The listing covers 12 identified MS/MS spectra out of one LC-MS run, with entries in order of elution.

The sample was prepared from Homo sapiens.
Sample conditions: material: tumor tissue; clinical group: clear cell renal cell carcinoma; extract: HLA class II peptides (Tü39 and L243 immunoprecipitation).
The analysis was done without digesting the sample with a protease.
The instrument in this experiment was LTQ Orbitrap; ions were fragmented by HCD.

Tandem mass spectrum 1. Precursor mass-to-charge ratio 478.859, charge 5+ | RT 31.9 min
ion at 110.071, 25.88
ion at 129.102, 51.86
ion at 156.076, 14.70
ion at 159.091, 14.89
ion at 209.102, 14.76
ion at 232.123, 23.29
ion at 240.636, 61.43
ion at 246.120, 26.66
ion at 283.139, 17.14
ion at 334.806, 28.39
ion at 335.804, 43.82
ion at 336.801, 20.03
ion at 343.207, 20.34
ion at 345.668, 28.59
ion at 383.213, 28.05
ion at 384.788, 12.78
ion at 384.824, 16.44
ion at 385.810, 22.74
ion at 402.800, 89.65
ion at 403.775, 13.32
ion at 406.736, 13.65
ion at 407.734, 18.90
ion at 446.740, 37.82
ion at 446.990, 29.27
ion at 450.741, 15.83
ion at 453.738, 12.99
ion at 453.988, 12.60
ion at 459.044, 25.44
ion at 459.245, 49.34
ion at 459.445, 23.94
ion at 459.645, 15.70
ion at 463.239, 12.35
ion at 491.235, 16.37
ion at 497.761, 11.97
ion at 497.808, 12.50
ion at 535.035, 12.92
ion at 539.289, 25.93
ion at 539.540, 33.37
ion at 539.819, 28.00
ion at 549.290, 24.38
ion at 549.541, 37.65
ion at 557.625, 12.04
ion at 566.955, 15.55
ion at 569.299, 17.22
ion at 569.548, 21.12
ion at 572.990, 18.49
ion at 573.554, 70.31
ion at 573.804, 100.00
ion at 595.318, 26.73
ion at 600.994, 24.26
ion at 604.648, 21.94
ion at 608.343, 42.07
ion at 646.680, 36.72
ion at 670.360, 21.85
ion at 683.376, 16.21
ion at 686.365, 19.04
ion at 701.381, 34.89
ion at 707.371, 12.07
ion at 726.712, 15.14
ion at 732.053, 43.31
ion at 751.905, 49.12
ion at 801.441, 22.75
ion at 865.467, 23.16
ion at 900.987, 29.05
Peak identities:
m/z 110.071: immonium H
m/z 156.076: y(1)
m/z 159.091: immonium W
m/z 232.123: y(4)-NH3^2+
m/z 240.636: y(4)^2+
m/z 283.139: int. PGQ
m/z 383.213: y(3)
m/z 459.044: y(21)^5+
m/z 459.245: y(21)^5+ isotope
m/z 459.445: y(21)^5+ 2nd isotope
m/z 459.645: y(21)^5+ 3rd isotope
m/z 463.239: y(4)-NH3
m/z 491.235: int. PGQAH
m/z 539.819: y(10)^2+
m/z 600.994: y(16)^3+
m/z 608.343: y(11)^2+
m/z 646.680: y(17)^3+
m/z 670.360: y(18)^3+
m/z 701.381: y(12)^2+
m/z 732.053: y(20)^3+
m/z 751.905: y(13)^2+
m/z 801.441: y(14)^2+
m/z 865.467: y(15)^2+
m/z 900.987: y(16)^2+
ID: VPGQAHAQVTWHKRGGSLPARH, 99%
Observed mass: 2389.259 Da

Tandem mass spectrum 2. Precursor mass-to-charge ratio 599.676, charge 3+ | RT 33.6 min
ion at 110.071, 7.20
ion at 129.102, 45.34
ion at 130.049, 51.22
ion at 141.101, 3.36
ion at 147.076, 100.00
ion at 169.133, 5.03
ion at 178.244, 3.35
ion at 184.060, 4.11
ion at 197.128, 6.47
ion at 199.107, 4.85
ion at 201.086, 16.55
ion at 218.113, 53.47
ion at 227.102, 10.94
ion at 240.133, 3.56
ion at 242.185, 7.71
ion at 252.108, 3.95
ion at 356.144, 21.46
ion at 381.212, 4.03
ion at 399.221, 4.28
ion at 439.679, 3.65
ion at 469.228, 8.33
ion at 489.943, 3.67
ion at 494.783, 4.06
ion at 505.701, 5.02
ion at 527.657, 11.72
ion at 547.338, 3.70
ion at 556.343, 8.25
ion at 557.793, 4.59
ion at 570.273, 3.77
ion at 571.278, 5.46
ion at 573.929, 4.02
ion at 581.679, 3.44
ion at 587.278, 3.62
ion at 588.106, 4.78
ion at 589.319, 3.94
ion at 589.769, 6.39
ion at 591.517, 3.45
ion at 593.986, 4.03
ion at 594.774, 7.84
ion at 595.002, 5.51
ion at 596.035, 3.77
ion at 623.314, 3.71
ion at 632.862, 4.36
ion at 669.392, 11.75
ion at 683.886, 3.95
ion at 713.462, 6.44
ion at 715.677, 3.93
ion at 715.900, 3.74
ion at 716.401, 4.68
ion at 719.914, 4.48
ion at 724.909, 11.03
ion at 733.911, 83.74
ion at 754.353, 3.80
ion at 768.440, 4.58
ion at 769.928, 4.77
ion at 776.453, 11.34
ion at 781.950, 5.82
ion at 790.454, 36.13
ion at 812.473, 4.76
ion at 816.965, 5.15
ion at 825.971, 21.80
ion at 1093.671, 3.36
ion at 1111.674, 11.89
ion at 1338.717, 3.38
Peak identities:
m/z 130.049: y(1)-NH3
m/z 147.076: y(1)
m/z 169.133: int. PV-CO
m/z 197.128: int. PV
m/z 199.107: int. TP
m/z 201.086: y(2)-NH3
m/z 218.113: y(2)
m/z 227.102: int. PE
m/z 242.185: b(2)
m/z 356.144: int. PEE
m/z 399.221: int. PVTT
m/z 469.228: int. PEEI
m/z 547.338: b(10)-H2O^2+
m/z 556.343: b(10)^2+
m/z 669.392: b(12)^2+
m/z 713.462: b(6)
m/z 724.909: b(13)-H2O^2+
m/z 733.911: b(13)^2+
m/z 790.454: b(14)^2+
m/z 816.965: b(15)-H2O^2+
m/z 825.971: b(15)^2+
m/z 1093.671: b(10)-H2O
m/z 1111.674: b(10)
ID: LKKQSKPVTTPEEIAQ, 90%
Observed mass: 1796.006 Da

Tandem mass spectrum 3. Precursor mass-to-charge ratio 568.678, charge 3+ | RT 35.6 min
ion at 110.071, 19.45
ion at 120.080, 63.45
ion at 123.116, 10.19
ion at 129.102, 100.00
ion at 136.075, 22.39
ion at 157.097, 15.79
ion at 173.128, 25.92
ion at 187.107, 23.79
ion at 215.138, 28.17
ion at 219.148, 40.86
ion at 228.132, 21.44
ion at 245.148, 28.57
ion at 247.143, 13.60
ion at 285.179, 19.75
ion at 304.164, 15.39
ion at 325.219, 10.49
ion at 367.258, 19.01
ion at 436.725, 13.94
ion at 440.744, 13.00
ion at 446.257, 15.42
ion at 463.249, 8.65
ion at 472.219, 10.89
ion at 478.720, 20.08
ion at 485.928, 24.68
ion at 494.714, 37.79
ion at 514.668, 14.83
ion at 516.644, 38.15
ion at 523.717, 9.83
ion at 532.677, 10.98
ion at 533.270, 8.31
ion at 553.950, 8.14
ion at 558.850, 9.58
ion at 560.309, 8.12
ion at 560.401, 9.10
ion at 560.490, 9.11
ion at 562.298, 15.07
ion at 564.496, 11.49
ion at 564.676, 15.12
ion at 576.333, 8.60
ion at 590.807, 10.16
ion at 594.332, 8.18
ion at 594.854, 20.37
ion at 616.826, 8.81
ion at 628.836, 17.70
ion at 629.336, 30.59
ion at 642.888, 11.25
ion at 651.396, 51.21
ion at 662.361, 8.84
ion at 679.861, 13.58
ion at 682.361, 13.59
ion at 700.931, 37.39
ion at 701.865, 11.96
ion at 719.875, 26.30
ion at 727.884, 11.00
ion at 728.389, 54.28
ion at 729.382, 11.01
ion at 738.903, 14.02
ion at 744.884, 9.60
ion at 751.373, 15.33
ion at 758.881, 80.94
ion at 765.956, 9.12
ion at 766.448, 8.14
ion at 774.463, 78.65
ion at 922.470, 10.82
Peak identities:
m/z 120.080: immonium F
m/z 129.102: a(2)
m/z 157.097: b(2)
m/z 304.164: b(3)
m/z 463.249: y(4)
m/z 516.644: y(13)^3+
m/z 576.333: y(5)
m/z 594.854: y(10)^2+
m/z 642.888: y(11)-NH3^2+
m/z 651.396: y(11)^2+
m/z 700.931: y(12)^2+
m/z 765.956: y(13)-NH3^2+
m/z 774.463: y(13)^2+
ID: GVFVLNKKNKLTQSK, 90%
Observed mass: 1703.012 Da

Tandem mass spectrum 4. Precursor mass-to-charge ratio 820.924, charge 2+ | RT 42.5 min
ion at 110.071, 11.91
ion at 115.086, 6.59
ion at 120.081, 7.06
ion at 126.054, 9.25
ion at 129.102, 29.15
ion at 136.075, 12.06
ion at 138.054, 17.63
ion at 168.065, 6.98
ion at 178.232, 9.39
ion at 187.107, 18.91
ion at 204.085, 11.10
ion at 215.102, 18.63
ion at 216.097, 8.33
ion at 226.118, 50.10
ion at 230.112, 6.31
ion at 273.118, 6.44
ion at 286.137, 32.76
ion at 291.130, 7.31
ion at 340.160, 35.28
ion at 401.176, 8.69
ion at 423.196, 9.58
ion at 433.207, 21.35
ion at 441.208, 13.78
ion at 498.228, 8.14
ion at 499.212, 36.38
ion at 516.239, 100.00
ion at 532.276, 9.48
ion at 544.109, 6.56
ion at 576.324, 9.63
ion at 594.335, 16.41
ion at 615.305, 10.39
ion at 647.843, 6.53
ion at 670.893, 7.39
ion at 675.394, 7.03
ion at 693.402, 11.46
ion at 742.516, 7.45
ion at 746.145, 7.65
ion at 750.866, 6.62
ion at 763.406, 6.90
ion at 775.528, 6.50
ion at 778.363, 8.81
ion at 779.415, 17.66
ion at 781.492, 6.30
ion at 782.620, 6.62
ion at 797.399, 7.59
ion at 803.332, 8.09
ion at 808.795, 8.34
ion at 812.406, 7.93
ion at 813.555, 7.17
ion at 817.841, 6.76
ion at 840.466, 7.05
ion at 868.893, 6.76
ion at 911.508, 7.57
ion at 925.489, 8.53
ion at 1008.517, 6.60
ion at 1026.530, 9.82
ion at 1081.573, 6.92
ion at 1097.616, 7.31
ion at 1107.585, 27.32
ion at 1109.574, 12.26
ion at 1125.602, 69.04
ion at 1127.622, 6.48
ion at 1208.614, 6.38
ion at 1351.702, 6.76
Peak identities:
m/z 110.071: immonium H
m/z 120.081: immonium F
m/z 187.107: a(2)
m/z 215.102: b(2)
m/z 216.097: int. NT
m/z 226.118: int. PQ
m/z 230.112: int. QT
m/z 273.118: y(3)-H2O
m/z 286.137: b(3)
m/z 291.130: y(3)
m/z 340.160: int. PQN
m/z 401.176: y(4)-H2O
m/z 433.207: b(4)
m/z 441.208: int. PQNT
m/z 498.228: y(5)-H2O
m/z 499.212: y(5)-NH3
m/z 516.239: y(5)
m/z 532.276: b(5)
m/z 615.305: y(6)
m/z 763.406: y(14)^2+
m/z 779.415: b(7)-H2O
m/z 812.406: parent-NH3^2+
m/z 925.489: b(8)
m/z 1008.517: b(9)-H2O
m/z 1026.530: b(9)
m/z 1107.585: b(10)-H2O
m/z 1109.574: y(10)
m/z 1125.602: b(10)
ID: DVAFVKHQTVPQNTG, 99%
Observed mass: 1639.833 Da

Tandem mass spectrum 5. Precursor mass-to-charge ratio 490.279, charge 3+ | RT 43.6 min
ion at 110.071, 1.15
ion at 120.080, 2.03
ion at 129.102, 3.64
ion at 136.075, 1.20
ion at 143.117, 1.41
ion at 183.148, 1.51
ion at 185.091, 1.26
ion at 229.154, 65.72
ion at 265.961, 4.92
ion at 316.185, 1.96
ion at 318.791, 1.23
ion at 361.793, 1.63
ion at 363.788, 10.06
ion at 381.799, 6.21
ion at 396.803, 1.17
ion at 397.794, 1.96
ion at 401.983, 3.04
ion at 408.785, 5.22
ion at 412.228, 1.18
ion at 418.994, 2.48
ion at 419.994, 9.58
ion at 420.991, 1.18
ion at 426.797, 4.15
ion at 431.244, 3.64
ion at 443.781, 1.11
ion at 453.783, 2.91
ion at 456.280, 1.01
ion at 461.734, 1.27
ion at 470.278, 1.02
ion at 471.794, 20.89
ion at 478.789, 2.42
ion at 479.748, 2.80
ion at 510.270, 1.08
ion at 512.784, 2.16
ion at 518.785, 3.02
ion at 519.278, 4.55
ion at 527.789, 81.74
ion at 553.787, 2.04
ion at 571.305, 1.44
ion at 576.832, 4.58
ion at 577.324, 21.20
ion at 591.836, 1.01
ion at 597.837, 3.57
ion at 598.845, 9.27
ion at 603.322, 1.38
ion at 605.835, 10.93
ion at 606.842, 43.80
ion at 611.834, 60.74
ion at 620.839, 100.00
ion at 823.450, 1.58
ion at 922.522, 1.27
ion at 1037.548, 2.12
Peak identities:
m/z 185.091: int. SP
m/z 229.154: y(2)
m/z 316.185: y(3)
m/z 412.228: b(8)-NH3^2+
m/z 470.278: b(9)^2+
m/z 518.785: b(10)-H2O^2+
m/z 519.278: b(10)-NH3^2+
m/z 527.789: b(10)^2+
m/z 577.324: b(11)^2+
m/z 611.834: b(12)-H2O^2+
m/z 620.839: b(12)^2+
m/z 823.450: b(8)-NH3
m/z 922.522: b(9)-NH3
m/z 1037.548: b(10)-NH3
ID: AGTVRRQAVDVSPL, 90%
Observed mass: 1467.815 Da

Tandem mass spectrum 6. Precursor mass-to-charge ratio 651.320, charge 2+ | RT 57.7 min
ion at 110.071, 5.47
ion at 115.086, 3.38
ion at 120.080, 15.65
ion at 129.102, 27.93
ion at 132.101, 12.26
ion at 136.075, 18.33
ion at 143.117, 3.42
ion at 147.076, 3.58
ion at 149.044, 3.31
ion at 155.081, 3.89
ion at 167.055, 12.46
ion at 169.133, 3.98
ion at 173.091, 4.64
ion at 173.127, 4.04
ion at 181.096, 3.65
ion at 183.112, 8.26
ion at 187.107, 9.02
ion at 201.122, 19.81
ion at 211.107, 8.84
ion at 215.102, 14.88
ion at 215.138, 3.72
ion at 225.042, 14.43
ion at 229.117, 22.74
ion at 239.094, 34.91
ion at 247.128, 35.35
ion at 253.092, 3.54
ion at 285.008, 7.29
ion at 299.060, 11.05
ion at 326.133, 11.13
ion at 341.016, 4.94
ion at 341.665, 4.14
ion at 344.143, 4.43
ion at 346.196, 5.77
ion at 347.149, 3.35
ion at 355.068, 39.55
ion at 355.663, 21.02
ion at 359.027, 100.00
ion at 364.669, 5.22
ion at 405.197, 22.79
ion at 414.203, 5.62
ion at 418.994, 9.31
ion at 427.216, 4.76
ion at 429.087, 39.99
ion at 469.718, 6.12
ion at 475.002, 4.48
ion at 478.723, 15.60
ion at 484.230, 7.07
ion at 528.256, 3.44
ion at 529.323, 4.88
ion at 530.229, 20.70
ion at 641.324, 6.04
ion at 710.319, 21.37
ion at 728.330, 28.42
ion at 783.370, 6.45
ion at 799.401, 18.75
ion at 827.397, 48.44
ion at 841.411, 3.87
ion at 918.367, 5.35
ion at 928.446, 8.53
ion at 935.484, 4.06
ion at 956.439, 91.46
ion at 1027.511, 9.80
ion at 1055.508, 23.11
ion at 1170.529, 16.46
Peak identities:
m/z 132.101: y(1)
m/z 173.127: int. TV-CO
m/z 183.112: int. TV-H2O
m/z 187.107: int. VD-CO
m/z 201.122: int. TV
m/z 215.102: int. VD
m/z 229.117: y(2)-H2O
m/z 247.128: y(2)
m/z 326.133: int. EVD-H2O
m/z 344.143: int. EVD
m/z 346.196: y(3)
m/z 355.663: b(7)-H2O^2+
m/z 364.669: b(7)^2+
m/z 405.197: b(8)-H2O^2+
m/z 414.203: b(8)^2+
m/z 427.216: int. PTVE
m/z 469.718: b(9)-H2O^2+
m/z 478.723: b(9)^2+
m/z 528.256: b(10)^2+
m/z 530.229: b(5)
m/z 710.319: b(7)-H2O
m/z 728.330: b(7)
m/z 799.401: a(8)
m/z 827.397: b(8)
m/z 928.446: a(9)
m/z 956.439: b(9)
m/z 1027.511: a(10)
m/z 1055.508: b(10)
m/z 1170.529: b(11)
ID: DSRGNPTVEVDL, 99%
Observed mass: 1300.625 Da

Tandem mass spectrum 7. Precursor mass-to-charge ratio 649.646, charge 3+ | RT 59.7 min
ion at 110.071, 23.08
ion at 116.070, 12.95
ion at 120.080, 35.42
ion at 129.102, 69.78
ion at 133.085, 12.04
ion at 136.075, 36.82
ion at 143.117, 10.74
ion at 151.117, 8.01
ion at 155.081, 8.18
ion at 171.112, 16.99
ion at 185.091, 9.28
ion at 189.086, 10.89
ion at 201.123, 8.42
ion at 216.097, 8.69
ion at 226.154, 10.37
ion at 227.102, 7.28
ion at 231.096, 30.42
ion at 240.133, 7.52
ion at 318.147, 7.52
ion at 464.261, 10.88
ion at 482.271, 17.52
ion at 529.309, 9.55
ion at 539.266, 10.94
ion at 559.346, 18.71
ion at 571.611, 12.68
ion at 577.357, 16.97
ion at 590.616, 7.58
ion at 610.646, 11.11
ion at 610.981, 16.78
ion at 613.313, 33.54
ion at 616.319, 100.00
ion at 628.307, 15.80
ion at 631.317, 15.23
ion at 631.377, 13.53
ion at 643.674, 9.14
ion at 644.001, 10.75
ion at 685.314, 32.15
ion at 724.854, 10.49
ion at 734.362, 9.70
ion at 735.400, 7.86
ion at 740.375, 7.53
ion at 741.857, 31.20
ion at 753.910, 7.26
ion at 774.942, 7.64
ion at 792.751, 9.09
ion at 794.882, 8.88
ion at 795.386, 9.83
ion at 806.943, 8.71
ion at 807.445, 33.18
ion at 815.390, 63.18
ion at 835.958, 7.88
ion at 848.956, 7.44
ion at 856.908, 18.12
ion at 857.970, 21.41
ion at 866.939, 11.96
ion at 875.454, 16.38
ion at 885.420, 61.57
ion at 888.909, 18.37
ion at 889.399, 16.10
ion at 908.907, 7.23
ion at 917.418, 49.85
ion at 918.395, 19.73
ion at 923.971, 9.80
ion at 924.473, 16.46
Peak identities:
m/z 110.071: immonium H
m/z 120.080: immonium F
m/z 136.075: immonium Y
m/z 143.117: a(2)
m/z 171.112: b(2)
m/z 318.147: b(3)
m/z 539.266: y(8)^2+
m/z 628.307: parent-CH4SO^3+
m/z 685.314: y(10)^2+
m/z 741.857: y(11)^2+
m/z 815.390: y(12)^2+
m/z 856.908: y(13)-CH4SO^2+
m/z 885.420: y(14)-CH4SO^2+
m/z 888.909: y(13)^2+
m/z 908.907: y(14)-NH3^2+
m/z 917.418: y(14)^2+
ID: LGM[Oxidation]FLYEYARRHPDY, 90%
Observed mass: 1945.916 Da

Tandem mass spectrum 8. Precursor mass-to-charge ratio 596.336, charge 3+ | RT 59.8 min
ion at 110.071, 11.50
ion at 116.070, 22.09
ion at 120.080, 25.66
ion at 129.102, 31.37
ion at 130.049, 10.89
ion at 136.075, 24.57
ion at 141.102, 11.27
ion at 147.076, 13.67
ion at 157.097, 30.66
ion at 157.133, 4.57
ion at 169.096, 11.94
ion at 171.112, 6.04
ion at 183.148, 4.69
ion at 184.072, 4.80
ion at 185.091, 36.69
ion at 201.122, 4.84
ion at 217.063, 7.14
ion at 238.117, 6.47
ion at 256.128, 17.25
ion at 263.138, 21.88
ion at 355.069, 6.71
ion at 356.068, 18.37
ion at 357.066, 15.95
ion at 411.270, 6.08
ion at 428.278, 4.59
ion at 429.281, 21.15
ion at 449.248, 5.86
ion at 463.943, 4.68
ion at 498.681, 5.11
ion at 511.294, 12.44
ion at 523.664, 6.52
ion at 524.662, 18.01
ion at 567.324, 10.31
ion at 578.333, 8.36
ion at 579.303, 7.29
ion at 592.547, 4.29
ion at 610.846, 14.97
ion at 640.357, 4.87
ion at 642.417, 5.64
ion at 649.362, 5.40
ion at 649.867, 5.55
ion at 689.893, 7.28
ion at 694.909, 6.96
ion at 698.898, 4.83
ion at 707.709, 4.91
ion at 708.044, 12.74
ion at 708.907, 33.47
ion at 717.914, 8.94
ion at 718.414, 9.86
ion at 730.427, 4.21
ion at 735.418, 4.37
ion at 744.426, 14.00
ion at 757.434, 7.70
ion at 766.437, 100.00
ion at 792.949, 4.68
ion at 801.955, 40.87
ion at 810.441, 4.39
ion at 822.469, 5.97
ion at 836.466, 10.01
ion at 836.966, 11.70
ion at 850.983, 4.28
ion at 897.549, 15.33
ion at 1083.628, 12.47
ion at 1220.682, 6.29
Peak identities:
m/z 110.071: immonium H
m/z 116.070: y(1)
m/z 141.102: int. PA-CO
m/z 157.097: a(2)
m/z 169.096: int. PA
m/z 185.091: b(2)
m/z 238.117: b(3)-H2O
m/z 256.128: b(3)
m/z 449.248: int. PTIH
m/z 511.294: y(13)^3+
m/z 567.324: y(15)^3+
m/z 610.846: y(10)^2+
m/z 708.907: y(12)-H2O^2+
m/z 717.914: y(12)^2+
m/z 718.414: y(12)^2+ isotope
m/z 757.434: y(13)-H2O^2+
m/z 766.437: y(13)^2+
m/z 792.949: y(14)-H2O^2+
m/z 801.955: y(14)^2+
m/z 836.466: b(15)^2+
m/z 836.966: b(15)^2+ isotope
m/z 897.549: y(8)
m/z 1083.628: y(9)
m/z 1220.682: y(10)
ID: SPAPTIHWSKLRSPLP, 90%
Observed mass: 1785.986 Da

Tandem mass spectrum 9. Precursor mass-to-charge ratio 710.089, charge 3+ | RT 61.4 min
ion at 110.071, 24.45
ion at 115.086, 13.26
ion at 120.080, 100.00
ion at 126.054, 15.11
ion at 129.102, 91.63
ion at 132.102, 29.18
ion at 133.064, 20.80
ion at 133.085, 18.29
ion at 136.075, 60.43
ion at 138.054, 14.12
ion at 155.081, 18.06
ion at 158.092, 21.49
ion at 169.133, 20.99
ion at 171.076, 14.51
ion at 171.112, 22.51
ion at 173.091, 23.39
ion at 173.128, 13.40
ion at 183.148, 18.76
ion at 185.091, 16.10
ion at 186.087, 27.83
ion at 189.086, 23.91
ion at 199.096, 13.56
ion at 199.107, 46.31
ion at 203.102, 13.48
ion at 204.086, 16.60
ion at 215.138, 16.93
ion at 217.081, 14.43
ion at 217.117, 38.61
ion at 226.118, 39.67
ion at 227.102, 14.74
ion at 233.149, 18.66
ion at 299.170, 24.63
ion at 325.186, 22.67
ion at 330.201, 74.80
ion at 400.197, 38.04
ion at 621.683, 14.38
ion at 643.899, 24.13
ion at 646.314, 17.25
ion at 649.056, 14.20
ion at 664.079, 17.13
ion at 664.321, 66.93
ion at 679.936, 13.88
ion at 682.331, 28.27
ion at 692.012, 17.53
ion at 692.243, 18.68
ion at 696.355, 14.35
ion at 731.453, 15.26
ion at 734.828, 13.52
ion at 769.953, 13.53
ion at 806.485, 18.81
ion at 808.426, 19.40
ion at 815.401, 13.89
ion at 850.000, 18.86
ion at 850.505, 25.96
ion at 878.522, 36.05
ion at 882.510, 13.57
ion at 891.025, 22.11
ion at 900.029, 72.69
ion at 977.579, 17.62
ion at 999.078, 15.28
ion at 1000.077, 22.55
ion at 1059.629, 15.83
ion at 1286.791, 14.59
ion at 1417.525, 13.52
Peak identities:
m/z 132.102: y(1)
m/z 136.075: immonium Y
m/z 158.092: a(2)
m/z 186.087: b(2)
m/z 215.138: y(2)-H2O
m/z 233.149: y(2)
m/z 299.170: b(3)
m/z 325.186: int. VPQ
m/z 330.201: y(3)
m/z 643.899: b(11)^2+
m/z 850.000: y(15)-H2O^2+
m/z 850.505: y(15)-H2O^2+ isotope
m/z 891.025: b(16)-H2O^2+
m/z 900.029: b(16)^2+
m/z 999.078: b(18)^2+
m/z 1059.629: b(9)
m/z 1286.791: b(11)
ID: NALLVRYTKKVPQVSTPTL, 90%
Observed mass: 2127.245 Da

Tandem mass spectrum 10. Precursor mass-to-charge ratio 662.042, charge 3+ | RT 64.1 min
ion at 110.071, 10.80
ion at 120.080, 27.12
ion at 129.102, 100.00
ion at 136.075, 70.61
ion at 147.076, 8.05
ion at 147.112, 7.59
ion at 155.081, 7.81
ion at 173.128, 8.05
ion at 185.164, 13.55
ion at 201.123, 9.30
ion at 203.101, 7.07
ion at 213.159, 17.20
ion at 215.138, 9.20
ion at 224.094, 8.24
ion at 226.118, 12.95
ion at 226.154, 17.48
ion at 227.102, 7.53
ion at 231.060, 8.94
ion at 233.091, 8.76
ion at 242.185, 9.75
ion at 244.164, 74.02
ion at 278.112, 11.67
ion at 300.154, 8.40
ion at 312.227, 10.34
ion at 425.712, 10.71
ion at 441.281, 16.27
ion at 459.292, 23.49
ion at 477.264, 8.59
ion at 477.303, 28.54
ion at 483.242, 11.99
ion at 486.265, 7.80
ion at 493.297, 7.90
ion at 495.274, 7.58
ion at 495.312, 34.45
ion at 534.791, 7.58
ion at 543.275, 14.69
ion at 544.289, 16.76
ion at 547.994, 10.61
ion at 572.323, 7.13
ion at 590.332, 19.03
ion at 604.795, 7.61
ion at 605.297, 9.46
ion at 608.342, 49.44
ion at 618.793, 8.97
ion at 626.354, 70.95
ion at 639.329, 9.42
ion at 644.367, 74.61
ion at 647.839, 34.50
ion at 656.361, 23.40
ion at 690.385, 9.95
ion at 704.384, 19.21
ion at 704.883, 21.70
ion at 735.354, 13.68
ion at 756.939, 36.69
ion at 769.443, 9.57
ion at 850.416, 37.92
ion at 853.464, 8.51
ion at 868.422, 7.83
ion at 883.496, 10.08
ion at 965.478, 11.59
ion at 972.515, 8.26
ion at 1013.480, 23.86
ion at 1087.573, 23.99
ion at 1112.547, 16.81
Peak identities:
m/z 129.102: y(1)-H2O
m/z 136.075: immonium Y
m/z 147.112: y(1)
m/z 226.154: y(2)-H2O
m/z 231.060: b(2)
m/z 244.164: y(2)
m/z 543.275: b(5)
m/z 544.289: y(9)^2+
m/z 608.342: y(10)^2+
m/z 639.329: b(6)-NH3
m/z 656.361: b(6)
m/z 756.939: y(13)^2+
m/z 769.443: b(7)
m/z 972.515: y(8)-H2O
m/z 1087.573: y(9)
ID: DDLKAIIKPQYVDQIPK, 99%
Observed mass: 1983.104 Da

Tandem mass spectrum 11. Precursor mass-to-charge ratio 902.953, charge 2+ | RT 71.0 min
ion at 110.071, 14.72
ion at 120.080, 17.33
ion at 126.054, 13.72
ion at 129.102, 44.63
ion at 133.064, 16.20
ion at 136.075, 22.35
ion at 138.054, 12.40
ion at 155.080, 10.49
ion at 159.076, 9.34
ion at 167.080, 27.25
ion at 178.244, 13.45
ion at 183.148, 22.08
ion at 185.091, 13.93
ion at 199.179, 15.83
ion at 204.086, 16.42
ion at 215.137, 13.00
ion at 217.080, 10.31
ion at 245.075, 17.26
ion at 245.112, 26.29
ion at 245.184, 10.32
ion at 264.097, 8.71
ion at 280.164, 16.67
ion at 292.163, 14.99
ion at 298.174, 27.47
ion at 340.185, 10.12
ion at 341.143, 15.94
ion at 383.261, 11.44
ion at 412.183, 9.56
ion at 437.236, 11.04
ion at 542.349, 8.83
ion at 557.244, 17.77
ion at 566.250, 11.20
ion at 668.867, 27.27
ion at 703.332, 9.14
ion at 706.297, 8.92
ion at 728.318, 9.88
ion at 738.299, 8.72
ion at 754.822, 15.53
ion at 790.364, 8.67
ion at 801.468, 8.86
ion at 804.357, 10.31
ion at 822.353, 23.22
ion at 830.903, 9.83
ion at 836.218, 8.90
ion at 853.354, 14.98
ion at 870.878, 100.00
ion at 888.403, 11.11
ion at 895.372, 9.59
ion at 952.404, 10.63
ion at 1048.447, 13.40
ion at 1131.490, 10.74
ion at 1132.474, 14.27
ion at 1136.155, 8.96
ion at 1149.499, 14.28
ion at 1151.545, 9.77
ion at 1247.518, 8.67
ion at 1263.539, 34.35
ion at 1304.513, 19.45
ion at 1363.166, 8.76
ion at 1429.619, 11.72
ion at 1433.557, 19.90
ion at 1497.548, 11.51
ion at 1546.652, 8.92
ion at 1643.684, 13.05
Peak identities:
m/z 136.075: immonium Y
m/z 217.080: a(2)
m/z 245.075: b(2)
m/z 245.184: y(2)
m/z 542.349: y(5)
m/z 566.250: b(10)-H2O^2+
m/z 1048.447: b(9)
m/z 1131.490: b(10)-H2O
m/z 1132.474: b(10)-NH3
m/z 1149.499: b(10)
m/z 1263.539: b(11)
m/z 1429.619: b(13)-H2O
ID: DEYKPQDATTNPSLIL, 90%
Observed mass: 1803.891 Da

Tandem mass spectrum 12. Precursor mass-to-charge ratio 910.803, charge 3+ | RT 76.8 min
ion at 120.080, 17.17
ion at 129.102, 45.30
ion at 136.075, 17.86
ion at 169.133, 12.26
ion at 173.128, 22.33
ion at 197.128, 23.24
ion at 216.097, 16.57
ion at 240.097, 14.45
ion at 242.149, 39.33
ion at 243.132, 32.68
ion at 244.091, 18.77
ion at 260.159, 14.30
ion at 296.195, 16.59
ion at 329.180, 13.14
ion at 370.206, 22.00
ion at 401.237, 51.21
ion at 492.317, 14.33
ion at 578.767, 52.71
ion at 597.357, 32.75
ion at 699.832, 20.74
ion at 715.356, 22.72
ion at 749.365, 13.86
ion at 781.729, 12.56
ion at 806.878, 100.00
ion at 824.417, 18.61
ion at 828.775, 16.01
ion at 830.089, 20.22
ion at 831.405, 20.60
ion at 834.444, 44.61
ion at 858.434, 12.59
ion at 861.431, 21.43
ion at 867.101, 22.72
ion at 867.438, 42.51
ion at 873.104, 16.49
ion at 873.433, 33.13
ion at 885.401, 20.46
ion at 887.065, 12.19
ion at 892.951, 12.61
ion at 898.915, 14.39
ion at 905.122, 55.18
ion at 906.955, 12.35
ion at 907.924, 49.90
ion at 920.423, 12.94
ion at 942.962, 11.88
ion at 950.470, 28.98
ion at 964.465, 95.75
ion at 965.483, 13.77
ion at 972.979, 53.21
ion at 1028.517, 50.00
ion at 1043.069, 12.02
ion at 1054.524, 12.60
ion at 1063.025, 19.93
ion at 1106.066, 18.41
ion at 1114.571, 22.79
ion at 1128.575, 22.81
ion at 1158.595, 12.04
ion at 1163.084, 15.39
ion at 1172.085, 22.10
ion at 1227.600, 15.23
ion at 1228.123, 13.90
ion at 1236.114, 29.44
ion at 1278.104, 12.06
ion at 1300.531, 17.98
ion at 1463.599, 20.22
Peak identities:
m/z 242.149: y(2)-H2O
m/z 243.132: y(2)-NH3
m/z 260.159: y(2)
m/z 329.180: int. LSQ
m/z 370.206: y(3)-H2O
m/z 578.767: b(10)^2+
m/z 699.832: b(12)^2+
m/z 749.365: b(13)^2+
m/z 806.878: b(14)^2+
m/z 885.401: b(8)
m/z 898.915: b(16)-H2O^2+
m/z 905.122: parent-NH3^3+
m/z 907.924: b(16)^2+
m/z 964.465: b(17)^2+
m/z 1028.517: b(18)^2+
m/z 1063.025: b(19)-H2O^2+
m/z 1128.575: b(20)^2+
m/z 1163.084: b(21)-H2O^2+
m/z 1172.085: b(21)^2+
m/z 1227.600: b(22)-NH3^2+
m/z 1236.114: b(22)^2+
ID: DDANVVRDRDLEVDTTLKSLSQQI, 90%
Observed mass: 2729.387 Da